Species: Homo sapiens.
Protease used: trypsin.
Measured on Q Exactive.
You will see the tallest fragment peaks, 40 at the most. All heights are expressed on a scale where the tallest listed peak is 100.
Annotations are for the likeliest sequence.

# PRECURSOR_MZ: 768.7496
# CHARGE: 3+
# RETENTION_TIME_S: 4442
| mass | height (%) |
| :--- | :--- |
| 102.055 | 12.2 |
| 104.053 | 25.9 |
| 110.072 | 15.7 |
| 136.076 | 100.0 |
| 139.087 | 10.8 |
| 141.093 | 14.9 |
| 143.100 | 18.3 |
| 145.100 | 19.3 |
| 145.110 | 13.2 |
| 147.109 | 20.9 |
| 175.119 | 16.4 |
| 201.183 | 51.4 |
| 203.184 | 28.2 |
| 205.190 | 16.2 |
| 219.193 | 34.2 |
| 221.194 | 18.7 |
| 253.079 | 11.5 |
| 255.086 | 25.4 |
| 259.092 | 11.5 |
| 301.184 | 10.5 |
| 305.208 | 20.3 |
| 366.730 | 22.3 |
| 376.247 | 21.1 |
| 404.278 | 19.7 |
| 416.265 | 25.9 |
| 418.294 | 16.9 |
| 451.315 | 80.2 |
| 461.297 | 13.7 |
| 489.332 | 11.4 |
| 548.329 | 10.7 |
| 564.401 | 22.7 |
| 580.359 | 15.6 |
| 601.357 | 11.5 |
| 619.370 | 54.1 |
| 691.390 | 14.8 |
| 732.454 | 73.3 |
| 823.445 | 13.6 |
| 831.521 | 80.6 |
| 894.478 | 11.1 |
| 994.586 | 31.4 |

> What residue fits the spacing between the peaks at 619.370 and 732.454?
With a residue mass of 113.084, leucine or isoleucine (L/I) matches the gap of 113.084.

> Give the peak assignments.
451.315  y(1)+
580.359  y(2)+
823.445  y(4)+
894.478  y(5)+
461.297  b(2)+
548.329  b(3)+
619.370  b(4)+
732.454  b(5)+
831.521  b(6)+
994.586  b(7)+
691.390  y(3)-NH3+
601.357  b(4)-H2O+
102.055  imm E
104.053  imm M
136.076  imm Y

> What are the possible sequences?
(itraq8)-GVSAIVYMVDAADQEK(itraq8)
Estimated confidence: 99%

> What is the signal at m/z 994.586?
The ion observed at m/z 994.586 is b(7)+. It represents the first 7 residues (GVSAIVY), charge 1+.

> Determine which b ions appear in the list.
b2, b3, b4, b5, b6 and b7.

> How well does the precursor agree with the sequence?
The m/z calculates to 768.7504, so the error is -1.0 ppm.